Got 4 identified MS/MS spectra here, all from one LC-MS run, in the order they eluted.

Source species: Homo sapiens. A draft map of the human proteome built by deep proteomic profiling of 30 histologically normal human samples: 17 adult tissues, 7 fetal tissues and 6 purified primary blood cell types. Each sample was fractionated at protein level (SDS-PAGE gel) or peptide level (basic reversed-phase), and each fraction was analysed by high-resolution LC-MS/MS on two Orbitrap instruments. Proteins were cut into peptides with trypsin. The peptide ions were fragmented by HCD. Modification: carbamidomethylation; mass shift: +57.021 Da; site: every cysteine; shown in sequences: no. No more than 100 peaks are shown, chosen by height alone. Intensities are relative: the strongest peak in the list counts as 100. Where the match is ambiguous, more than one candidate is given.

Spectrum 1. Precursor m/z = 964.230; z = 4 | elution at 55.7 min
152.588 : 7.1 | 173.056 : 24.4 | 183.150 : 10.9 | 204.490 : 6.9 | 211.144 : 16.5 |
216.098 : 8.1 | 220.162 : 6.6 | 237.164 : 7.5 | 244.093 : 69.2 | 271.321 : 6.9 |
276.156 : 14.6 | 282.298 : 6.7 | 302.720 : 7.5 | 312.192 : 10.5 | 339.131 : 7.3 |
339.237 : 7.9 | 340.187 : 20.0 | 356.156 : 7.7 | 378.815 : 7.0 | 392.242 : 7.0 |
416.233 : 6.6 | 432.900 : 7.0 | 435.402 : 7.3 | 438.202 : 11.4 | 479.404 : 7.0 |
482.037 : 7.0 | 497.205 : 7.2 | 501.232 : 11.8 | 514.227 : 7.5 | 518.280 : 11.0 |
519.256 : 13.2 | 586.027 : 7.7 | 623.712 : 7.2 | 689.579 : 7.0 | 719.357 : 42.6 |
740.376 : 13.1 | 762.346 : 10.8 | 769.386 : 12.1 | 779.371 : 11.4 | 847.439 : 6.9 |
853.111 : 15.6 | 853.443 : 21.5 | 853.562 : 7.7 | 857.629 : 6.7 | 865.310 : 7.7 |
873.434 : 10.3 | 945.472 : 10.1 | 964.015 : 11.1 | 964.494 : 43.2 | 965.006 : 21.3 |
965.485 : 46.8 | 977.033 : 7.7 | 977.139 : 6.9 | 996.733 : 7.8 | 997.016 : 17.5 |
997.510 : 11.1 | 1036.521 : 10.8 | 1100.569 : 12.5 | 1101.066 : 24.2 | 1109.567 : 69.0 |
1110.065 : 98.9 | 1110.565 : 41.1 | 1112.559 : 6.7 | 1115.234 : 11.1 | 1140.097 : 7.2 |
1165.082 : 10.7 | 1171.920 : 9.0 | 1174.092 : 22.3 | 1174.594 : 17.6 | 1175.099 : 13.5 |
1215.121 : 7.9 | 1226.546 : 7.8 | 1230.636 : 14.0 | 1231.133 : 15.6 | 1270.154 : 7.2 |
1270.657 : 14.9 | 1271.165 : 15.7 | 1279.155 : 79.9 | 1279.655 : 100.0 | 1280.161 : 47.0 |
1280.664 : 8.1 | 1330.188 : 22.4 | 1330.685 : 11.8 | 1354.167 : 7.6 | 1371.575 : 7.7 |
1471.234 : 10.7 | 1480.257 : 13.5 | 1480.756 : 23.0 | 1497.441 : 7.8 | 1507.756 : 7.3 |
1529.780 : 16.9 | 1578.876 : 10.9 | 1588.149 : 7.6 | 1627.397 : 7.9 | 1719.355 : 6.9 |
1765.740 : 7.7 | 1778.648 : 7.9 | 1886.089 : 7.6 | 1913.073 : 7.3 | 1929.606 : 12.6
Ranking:
* DGAVNGPSVVGDQTPIEPQTSIERLTETKDGSGLEEK, 0.90
Fragment annotation: b2 (173.056), internal PI-CO (183.150), internal PI (211.144), a3 (216.098), b3 (244.093), y2 (276.156), internal TPI (312.192), internal PIE (340.187), internal NGPS (356.156), b6-NH3 (497.205), b6 (514.227), y4 (518.280), y7 (719.357), b9-H2O (779.371), y23³⁺ (853.111), y23³⁺ M+1 (853.443), y9-NH3 (945.472), y18²⁺ (997.016), y18²⁺ M+1 (997.510), y20-H2O²⁺ (1100.569), y20-NH3²⁺ (1101.066), y20²⁺ (1109.567), y20²⁺ M+1 (1110.065), y20²⁺ M+2 (1110.565), y21-H2O²⁺ (1165.082), y21²⁺ (1174.092), y21²⁺ M+1 (1174.594), y21²⁺ M+2 (1175.099), y22²⁺ (1230.636), y22²⁺ M+1 (1231.133), y23-H2O²⁺ (1270.154), y23-NH3²⁺ (1270.657), y23-NH3²⁺ M+1 (1271.165), y23²⁺ (1279.155), y23²⁺ M+1 (1279.655), y23²⁺ M+2 (1280.161), y23²⁺ M+3 (1280.664), y27-NH3²⁺ (1471.234), b16 (1507.756)

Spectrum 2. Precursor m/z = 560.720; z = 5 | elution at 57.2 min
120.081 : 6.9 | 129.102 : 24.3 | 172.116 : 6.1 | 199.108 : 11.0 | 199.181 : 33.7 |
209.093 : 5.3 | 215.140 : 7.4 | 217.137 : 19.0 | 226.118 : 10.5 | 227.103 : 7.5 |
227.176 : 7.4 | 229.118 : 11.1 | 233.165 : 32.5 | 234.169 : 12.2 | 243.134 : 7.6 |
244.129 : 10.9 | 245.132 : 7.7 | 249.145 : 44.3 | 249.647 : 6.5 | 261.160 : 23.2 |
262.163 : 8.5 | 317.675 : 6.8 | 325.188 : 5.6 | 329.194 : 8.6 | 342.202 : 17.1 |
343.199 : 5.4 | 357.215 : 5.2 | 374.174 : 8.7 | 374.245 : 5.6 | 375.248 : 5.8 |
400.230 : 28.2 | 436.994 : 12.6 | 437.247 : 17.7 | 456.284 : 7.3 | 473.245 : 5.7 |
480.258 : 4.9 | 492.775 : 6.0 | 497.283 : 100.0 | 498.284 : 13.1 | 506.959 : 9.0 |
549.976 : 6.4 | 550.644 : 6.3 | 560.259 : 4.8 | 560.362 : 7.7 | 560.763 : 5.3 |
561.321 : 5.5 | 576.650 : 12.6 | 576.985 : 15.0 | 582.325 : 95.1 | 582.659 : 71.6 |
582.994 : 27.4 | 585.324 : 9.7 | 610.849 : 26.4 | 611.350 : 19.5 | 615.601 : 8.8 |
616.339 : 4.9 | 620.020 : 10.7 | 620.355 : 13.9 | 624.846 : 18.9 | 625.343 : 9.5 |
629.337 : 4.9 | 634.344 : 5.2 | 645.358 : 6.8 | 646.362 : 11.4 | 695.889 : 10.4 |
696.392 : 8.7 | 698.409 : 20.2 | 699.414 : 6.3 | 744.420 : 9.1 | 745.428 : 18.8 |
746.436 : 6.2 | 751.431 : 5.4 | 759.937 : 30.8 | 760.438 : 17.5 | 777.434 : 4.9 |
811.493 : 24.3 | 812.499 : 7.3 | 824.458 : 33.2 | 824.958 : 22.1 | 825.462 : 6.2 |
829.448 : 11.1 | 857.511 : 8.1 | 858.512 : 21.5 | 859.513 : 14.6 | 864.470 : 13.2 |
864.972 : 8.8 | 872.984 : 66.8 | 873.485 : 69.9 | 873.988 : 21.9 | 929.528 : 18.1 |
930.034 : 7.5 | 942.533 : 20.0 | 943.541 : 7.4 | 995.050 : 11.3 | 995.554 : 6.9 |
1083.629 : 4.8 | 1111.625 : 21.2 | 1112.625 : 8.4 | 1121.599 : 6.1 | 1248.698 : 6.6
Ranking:
* LLDKVELMLPEKLRPLYNHPAGPR, 0.99
Fragment annotation: internal PE-CO (199.108), a2 (199.181), internal PE-H2O (209.093), internal EL-CO (215.140), internal LM-CO (217.137), internal PAG (226.118), internal PE (227.103), b2 (227.176), internal LD (229.118), internal EL (243.134), internal DK (244.129), internal LM (245.132), y5²⁺ (249.145), y5²⁺ M+1 (249.647), y6²⁺ (317.675), y3 (329.194), b3 (342.202), internal DKV (343.199), internal LDK (357.215), internal ELM (374.174), y4 (400.230), internal LDKV (456.284), internal VELM (473.245), y5-NH3 (480.258), y5 (497.283), y5 M+1 (498.284), y13³⁺ (506.959), y14³⁺ (549.976), y15³⁺ (582.325), y15³⁺ M+1 (582.659), y15³⁺ M+2 (582.994), y16³⁺ (620.020), y16³⁺ M+1 (620.355), y6 (634.344), y12²⁺ (695.889), y12²⁺ M+1 (696.392), b6 (698.409), b6 M+1 (699.414), y13-NH3²⁺ (751.431), y13²⁺ (759.937), y13²⁺ M+1 (760.438), y20³⁺ (777.434), b7 (811.493), b7 M+1 (812.499), y14²⁺ (824.458), y14²⁺ M+1 (824.958), y14²⁺ M+2 (825.462), y15-NH3²⁺ (864.470), y15-NH3²⁺ M+1 (864.972), y15²⁺ (872.984), y15²⁺ M+1 (873.485), y15²⁺ M+2 (873.988), y16²⁺ (929.528), y16²⁺ M+1 (930.034), b8 (942.533), b8 M+1 (943.541), y17²⁺ (995.050), y17²⁺ M+1 (995.554), b18²⁺ (1083.629), y10 (1121.599)

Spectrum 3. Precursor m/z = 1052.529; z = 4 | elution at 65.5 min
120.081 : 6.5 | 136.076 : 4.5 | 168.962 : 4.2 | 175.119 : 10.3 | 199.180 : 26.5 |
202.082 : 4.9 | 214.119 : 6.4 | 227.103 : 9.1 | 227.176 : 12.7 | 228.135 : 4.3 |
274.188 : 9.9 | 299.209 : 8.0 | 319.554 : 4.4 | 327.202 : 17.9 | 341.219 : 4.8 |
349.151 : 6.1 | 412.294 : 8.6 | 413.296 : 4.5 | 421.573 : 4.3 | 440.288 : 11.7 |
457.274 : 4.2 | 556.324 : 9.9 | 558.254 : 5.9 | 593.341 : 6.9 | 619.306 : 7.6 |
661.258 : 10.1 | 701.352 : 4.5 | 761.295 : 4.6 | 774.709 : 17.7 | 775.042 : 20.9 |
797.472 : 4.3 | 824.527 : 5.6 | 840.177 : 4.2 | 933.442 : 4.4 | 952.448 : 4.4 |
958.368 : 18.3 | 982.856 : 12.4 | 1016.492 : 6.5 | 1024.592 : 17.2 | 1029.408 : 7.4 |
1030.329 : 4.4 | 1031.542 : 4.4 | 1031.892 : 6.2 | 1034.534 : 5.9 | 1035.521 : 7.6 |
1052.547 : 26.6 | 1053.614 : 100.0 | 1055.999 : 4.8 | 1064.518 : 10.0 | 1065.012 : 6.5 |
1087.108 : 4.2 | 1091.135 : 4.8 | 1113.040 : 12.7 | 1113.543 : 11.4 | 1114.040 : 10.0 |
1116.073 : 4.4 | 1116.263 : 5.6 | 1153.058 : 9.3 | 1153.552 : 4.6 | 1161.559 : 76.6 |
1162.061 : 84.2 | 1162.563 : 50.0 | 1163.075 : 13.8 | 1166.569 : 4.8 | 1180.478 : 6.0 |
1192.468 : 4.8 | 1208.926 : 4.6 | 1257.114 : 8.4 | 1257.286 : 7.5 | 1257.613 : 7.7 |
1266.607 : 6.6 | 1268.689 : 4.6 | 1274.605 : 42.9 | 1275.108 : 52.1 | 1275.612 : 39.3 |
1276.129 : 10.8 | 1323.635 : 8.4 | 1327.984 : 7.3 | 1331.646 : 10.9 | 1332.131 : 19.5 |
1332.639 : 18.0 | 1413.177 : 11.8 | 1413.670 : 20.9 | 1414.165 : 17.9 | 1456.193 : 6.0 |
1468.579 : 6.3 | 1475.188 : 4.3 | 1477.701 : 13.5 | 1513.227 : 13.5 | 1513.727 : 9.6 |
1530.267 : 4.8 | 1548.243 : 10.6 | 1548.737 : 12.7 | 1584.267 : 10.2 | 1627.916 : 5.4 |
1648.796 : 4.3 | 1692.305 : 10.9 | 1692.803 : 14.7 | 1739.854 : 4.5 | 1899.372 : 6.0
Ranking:
* ILGGVISAISEAAAQYNPEPPPPRTHYSNIEANESEEVR isolated at M+1, 0.85
Fragment annotation: immonium Y (136.076), y1 (175.119), a2 (199.180), internal GGV (214.119), b2 (227.176), internal LGG (228.135), y2 (274.188), internal LGGV (327.202), b4 (341.219), a5 (412.294), a5 M+1 (413.296), b5 (440.288), y5 (619.306), y20³⁺ (774.709), y20³⁺ M+1 (775.042), b9 (824.527), y8 (933.442), y18-NH3²⁺ (1055.999), y18²⁺ (1064.518), y18²⁺ M+1 (1065.012), y19²⁺ (1113.040), y19²⁺ M+1 (1113.543), y19²⁺ M+2 (1114.040), y20-NH3²⁺ (1153.058), y20-NH3²⁺ M+1 (1153.552), y20²⁺ (1161.559), y20²⁺ M+1 (1162.061), y20²⁺ M+2 (1162.563), y20²⁺ M+3 (1163.075), y22²⁺ (1274.605), y22²⁺ M+1 (1275.108), y22²⁺ M+2 (1275.612), y23²⁺ (1331.646), y24²⁺ (1413.177), y24²⁺ M+1 (1413.670), y24²⁺ M+2 (1414.165), y27²⁺ (1548.243), y27²⁺ M+1 (1548.737)

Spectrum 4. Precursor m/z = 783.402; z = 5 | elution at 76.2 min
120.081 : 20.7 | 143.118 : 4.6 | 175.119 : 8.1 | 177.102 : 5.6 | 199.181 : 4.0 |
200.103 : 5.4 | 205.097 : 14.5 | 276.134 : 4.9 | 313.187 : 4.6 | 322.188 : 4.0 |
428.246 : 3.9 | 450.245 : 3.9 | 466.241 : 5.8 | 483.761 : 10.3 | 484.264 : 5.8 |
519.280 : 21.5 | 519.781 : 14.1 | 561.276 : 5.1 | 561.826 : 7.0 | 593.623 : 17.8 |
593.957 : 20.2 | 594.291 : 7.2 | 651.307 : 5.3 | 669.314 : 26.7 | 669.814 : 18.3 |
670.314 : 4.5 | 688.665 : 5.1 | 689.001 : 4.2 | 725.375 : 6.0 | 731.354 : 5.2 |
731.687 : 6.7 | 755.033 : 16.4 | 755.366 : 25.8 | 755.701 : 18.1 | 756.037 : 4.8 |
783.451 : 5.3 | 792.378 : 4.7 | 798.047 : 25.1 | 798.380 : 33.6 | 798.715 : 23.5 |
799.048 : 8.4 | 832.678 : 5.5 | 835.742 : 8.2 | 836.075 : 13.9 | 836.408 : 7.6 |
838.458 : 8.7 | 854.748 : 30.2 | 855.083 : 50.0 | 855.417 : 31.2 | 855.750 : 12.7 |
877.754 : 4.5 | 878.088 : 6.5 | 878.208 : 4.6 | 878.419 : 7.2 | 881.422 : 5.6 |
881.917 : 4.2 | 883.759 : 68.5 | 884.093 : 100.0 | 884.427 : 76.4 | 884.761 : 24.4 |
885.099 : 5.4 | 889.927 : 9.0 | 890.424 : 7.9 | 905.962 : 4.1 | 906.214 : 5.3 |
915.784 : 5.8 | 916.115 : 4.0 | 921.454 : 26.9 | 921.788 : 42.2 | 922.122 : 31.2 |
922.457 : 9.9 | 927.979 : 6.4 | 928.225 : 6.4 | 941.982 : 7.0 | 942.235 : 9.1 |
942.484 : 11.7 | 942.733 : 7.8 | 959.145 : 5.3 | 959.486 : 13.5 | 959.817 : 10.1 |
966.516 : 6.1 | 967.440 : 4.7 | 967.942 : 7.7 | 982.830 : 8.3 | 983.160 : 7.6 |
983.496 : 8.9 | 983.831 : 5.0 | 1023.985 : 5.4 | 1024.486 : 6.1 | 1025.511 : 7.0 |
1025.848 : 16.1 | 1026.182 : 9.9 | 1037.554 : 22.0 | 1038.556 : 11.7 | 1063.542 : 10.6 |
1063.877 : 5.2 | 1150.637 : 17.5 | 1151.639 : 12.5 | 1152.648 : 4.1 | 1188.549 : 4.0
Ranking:
* FGAQLAHIQALISGIEAQLGDVRADSERQNQEYQR isolated at M+1, 0.90
Fragment annotation: immonium F (120.081), y1 (175.119), a2 (177.102), internal AQ (200.103), b2 (205.097), b3 (276.134), internal AQL (313.187), internal LAH (322.188), internal QLAH (450.245), y3 (466.241), b9²⁺ (483.761), b9²⁺ M+1 (484.264), b10²⁺ (519.280), b10²⁺ M+1 (519.781), y8²⁺ (561.276), y14³⁺ (593.623), y14³⁺ M+1 (593.957), y14³⁺ M+2 (594.291), y10²⁺ (669.314), y10²⁺ M+1 (669.814), y10²⁺ M+2 (670.314), y17³⁺ (688.665), y17³⁺ M+1 (689.001), b7 (725.375), y18³⁺ (731.354), y18³⁺ M+1 (731.687), y19³⁺ (755.033), y19³⁺ M+1 (755.366), y19³⁺ M+2 (755.701), y19³⁺ M+3 (756.037), y20³⁺ (798.047), y20³⁺ M+1 (798.380), y20³⁺ M+2 (798.715), y20³⁺ M+3 (799.048), y21³⁺ (835.742), y21³⁺ M+1 (836.075), y21³⁺ M+2 (836.408), b8 (838.458), y22³⁺ (854.748), y22³⁺ M+1 (855.083), y22³⁺ M+2 (855.417), y22³⁺ M+3 (855.750), y14-NH3²⁺ (881.422), y14-NH3²⁺ M+1 (881.917), y23³⁺ (883.759), y23³⁺ M+1 (884.093), y23³⁺ M+2 (884.427), y23³⁺ M+3 (884.761), y14²⁺ (889.927), y14²⁺ M+1 (890.424), y24³⁺ (921.454), y24³⁺ M+1 (921.788), y24³⁺ M+2 (922.122), y24³⁺ M+3 (922.457), y25³⁺ (959.145), y25³⁺ M+1 (959.486), y25³⁺ M+2 (959.817), b9 (966.516), y16-NH3²⁺ (967.440), y16-NH3²⁺ M+1 (967.942), y26³⁺ (982.830), y26³⁺ M+1 (983.160), y26³⁺ M+2 (983.496), y26³⁺ M+3 (983.831), y17-NH3²⁺ (1023.985), y17-NH3²⁺ M+1 (1024.486), y27³⁺ (1025.511), y27³⁺ M+1 (1025.848), y27³⁺ M+2 (1026.182), b10 (1037.554), b10 M+1 (1038.556), b11 (1150.637), b11 M+1 (1151.639), b11 M+2 (1152.648)